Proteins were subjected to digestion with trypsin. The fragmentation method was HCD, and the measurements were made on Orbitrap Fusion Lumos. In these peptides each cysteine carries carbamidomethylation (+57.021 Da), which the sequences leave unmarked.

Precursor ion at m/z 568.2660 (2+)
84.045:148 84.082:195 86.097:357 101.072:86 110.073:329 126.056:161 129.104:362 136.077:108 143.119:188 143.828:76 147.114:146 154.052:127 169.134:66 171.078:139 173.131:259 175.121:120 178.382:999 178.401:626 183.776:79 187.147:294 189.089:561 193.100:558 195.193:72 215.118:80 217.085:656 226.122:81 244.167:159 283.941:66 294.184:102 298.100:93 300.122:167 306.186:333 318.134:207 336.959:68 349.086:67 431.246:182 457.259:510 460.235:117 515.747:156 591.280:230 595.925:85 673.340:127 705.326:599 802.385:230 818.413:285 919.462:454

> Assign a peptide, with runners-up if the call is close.
1) SETINCHFK | 99%

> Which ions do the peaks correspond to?
217.09 b2; 705.33 y5; 189.09 a2; 919.46 y7; 129.10 y1-18; 86.10 immonium L/I; 110.07 immonium H; 818.41 y6; 591.28 y4; 318.13 b3; 84.08 immonium K-17; 431.25 y3; 300.12 b3-18; 515.75 y8-18^2; 84.05 immonium E-18; 147.11 y1; 460.24 y7^2; 294.18 y2; 298.10 internal-CH

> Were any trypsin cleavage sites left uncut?
No, none.

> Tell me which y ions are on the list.
y1, y2, y3, y4, y5, y6 and y7.